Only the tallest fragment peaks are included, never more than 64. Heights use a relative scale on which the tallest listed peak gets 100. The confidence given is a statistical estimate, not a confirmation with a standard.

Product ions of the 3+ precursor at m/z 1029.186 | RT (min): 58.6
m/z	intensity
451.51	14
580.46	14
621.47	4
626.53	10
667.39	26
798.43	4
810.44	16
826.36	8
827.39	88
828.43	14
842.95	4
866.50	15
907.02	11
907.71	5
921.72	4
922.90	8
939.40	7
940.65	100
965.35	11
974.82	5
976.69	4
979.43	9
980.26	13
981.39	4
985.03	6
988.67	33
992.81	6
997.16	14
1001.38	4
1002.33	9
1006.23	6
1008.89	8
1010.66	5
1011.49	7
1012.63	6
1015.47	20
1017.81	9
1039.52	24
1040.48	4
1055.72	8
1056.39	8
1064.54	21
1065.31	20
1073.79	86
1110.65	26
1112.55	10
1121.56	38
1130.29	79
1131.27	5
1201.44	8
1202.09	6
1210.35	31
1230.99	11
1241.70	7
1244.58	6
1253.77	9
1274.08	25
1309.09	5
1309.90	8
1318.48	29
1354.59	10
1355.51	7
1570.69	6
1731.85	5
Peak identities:
| m/z | ion |
|---|---|
| 451.51 | y1 |
| 580.46 | y2 |
| 667.39 | y3 |
| 827.39 | y4 |
| 940.65 | y5 |
| 1039.52 | y6 |
| 1110.65 | y7 |
| 1731.85 | y12 |
| 866.50 | y12(2+) |
| 922.90 | y13(2+) |
| 1230.99 | y19(2+) |
| 1274.08 | y20(2+) |
| 626.53 | b6 |
| 810.44 | b8 |
| 1112.55 | b11 |
| 1241.70 | b12 |
| 621.47 | b12(2+) |
| 1354.59 | b13 |
| 1570.69 | b15 |
| 842.95 | b16(2+) |
| 907.02 | b17(2+) |
| 988.67 | b18(2+) |
| 1073.79 | b20(2+) |
| 1130.29 | b21(2+) |
| 1210.35 | b22(2+) |
| 1253.77 | b23(2+) |
| 1318.48 | b24(2+) |
| 1064.54 | b20-H2O(2+) |
| 1244.58 | b23-H2O(2+) |
| 1309.09 | b24-H2O(2+) |
| 979.43 | b18-H2O(2+) or y14-NH3(2+) |
| 1015.47 | b19-NH3(2+) or b19-H2O(2+) |
| 1121.56 | b21-H2O(2+) or b21-NH3(2+) |
| 828.43 | y4 M+1 |
| 1040.48 | y6 M+1 |
| 1355.51 | b13 M+1 |
Interpretation: RPVSVSPSSSQEISENQYAVIC[Carbamidomethyl]SEK[TMTpro], confident
Modified residues: carbamidomethylation on C22 and a TMTpro tag on K25; Theoretical neutral mass: 3084.5358 Da; Explained intensity: 80%; Bond coverage: 16 of 24; From protein: Syntaxin-binding protein 5 (STXBP5, Q5T5C0); Residues: 897-921; Species: Homo sapiens; Precursor neutral mass: 3084.536 Da

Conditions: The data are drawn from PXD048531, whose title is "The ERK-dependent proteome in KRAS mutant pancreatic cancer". The sample is from Homo sapiens. The study maps ERK-dependent protein and phosphosite changes in KRAS mutant pancreatic cancer cell lines treated with the selective ERK1/2 inhibitor SCH772984 or DMSO for 1 and 24 h. Each cell line forms one TMTpro 16-plex set (quadruplicates per condition and time), fractionated by high-pH reversed phase and analysed for global proteome and Fe-NTA/TiO2-enriched phosphoproteome. Sample conditions: material: cultured cells; health: pancreatic ductal adenocarcinoma (KRAS mutant); extract: total peptides (global proteome); multiplexed conditions: SCH772984 1 uM vs vehicle (DMSO), 1 h and 24 h; fraction: 8. Digested with trypsin. Mass spectrometer: Orbitrap Fusion Lumos. Fragmentation method: CID. Expect fragment mass errors of up to 0.5 m/z.